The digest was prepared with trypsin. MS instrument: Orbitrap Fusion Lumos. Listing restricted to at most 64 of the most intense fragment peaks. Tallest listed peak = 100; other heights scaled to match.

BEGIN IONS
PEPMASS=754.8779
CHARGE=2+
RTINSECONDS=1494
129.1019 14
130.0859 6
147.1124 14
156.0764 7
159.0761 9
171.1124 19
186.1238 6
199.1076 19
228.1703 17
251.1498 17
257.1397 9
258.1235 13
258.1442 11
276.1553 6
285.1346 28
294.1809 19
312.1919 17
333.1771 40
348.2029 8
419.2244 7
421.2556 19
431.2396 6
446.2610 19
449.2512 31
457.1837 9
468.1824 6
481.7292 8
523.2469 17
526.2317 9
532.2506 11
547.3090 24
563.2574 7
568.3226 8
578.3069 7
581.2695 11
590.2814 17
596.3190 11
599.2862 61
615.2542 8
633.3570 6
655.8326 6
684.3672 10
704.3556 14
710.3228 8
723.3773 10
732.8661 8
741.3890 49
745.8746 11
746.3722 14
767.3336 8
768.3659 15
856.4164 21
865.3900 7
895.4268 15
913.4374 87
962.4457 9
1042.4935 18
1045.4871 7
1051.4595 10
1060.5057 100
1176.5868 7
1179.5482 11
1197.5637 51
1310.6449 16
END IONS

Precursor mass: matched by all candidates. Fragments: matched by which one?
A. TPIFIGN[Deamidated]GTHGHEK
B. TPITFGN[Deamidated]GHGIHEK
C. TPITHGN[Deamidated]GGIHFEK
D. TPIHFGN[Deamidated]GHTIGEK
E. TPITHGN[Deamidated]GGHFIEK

Answer: D, TPIHFGN[Deamidated]GHTIGEK. Matched b and y ions stand at 9 for A, 9 for B, 9 for C, 24 for D and 9 for E.

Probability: 0.99
Ions assigned:
  147.1124 y1
  276.1553 y2
  333.1771 y3
  446.2610 y4
  547.3090 y5
  684.3672 y6
  741.3890 y7
  856.4164 y8
  913.4374 y9
  1060.5057 y10
  1197.5637 y11
  599.2862 y11²⁺
  1310.6449 y12
  655.8326 y12²⁺
  704.3556 y13²⁺
  199.1076 b2
  312.1919 b3
  449.2512 b4
  596.3190 b5
  768.3659 b7
  962.4457 b9
  481.7292 b9²⁺
  532.2506 b10²⁺
  1176.5868 b11
  129.1019 y1-H2O
  130.0859 y1-NH3
  258.1442 y2-H2O
  723.3773 y7-H2O
  895.4268 y9-H2O
  1042.4935 y10-H2O
  1179.5482 y11-H2O
  590.2814 y11-H2O²⁺
  294.1809 b3-H2O
  431.2396 b4-H2O
  578.3069 b5-H2O
  1045.4871 b10-H2O
  523.2469 b10-H2O²⁺
  171.1124 a2
  421.2556 a4
  568.3226 a5
  745.8746 parent-H2O²⁺
  746.3722 parent-NH3²⁺
  251.1498 internal IH
  257.1397 internal HF-CO
  285.1346 internal HF
  348.2029 internal PIH
  457.1837 internal HFGN[Deamidated]